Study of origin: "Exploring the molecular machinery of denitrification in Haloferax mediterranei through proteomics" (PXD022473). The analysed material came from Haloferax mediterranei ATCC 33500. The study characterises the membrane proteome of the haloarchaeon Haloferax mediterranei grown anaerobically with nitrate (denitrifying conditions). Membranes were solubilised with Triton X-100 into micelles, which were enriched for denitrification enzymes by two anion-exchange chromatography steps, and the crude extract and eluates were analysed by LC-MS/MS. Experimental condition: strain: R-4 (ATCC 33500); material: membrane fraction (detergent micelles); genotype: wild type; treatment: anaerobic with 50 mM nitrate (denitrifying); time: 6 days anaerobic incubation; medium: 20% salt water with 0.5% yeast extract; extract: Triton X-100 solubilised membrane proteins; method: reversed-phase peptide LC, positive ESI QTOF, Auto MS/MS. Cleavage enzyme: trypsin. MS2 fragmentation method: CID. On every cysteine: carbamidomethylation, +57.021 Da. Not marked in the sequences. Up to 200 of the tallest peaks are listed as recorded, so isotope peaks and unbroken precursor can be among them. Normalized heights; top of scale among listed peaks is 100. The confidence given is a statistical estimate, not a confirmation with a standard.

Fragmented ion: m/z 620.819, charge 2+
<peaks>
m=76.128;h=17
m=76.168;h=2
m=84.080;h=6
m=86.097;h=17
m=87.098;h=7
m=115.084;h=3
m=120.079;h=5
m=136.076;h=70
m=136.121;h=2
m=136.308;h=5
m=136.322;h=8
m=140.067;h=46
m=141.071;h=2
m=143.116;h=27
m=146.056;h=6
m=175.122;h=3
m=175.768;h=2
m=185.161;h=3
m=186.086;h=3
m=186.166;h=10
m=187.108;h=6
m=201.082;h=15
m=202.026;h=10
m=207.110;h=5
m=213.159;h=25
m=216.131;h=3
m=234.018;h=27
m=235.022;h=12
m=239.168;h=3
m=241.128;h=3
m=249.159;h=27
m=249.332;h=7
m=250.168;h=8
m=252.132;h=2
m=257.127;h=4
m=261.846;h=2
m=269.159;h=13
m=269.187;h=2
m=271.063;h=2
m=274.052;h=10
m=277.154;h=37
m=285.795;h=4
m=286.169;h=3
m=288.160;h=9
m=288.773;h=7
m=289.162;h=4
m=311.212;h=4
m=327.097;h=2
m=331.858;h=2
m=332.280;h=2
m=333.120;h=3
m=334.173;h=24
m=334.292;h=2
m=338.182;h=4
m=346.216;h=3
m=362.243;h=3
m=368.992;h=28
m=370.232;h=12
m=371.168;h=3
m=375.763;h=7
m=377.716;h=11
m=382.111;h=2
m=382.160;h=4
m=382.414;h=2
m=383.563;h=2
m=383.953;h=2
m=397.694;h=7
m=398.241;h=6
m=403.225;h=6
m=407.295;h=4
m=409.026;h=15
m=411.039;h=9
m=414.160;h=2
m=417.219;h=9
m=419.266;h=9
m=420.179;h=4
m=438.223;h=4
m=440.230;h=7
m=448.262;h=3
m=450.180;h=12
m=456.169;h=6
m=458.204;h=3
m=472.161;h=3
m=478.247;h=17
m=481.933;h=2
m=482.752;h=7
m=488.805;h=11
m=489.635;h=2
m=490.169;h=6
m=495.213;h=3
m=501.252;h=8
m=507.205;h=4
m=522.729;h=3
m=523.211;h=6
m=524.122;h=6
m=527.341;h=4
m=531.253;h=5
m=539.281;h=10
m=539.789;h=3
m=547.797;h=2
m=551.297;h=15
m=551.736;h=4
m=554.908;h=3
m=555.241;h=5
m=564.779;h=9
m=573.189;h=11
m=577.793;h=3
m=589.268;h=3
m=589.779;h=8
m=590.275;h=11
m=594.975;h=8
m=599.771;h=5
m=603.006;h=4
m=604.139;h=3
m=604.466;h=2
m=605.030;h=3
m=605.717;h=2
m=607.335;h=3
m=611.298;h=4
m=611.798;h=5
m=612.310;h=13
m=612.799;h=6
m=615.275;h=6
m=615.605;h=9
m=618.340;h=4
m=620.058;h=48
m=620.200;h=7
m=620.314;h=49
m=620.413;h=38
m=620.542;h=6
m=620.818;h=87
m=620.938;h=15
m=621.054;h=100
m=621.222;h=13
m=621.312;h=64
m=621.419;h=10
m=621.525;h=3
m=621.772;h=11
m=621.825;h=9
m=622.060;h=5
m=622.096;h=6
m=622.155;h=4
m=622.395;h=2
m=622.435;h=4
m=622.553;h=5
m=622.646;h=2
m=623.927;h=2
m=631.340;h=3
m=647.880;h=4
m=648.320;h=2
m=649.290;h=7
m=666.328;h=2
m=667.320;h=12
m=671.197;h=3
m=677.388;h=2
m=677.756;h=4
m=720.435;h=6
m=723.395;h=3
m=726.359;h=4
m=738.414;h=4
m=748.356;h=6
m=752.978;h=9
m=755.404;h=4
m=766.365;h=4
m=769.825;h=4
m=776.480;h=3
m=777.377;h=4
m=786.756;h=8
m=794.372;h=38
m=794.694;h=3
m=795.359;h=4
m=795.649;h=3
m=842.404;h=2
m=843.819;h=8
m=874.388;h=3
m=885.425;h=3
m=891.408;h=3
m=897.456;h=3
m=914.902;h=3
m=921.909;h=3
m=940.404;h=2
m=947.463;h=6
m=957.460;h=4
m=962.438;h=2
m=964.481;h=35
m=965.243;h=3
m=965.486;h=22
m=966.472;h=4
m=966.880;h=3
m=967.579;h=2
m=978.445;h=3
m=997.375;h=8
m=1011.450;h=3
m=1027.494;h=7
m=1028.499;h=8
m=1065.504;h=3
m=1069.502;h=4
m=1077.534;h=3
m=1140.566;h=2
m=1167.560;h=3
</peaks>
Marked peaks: imm(L/I) = 86.097; imm(Y) = 136.076; a2 = 249.159; b2 = 277.154; b3 = 334.173; y6++ = 397.694; y8++ = 482.752; y9++ = 539.281; y4 = 551.297; prec-NH3++ = 612.310; prec++ = 620.818; y5-H2O = 648.320; y5-NH3 = 649.290; y5 = 666.328; y6 = 794.372; y8-NH3 = 947.463; y8 = 964.481; y8 M+1 = 965.486
Suggested sequence: YLGLQDYVNR
How sure: 0.90
Could also be: -
Modifications: none
Chemical formula: C56H85N15O17
Theoretical neutral mass: 1239.6248 Da
Explained intensity: 24%
Cleavages seen: 6 of 9
Measured neutral mass: 1239.623 Da
Order taken from the database: Y7-R10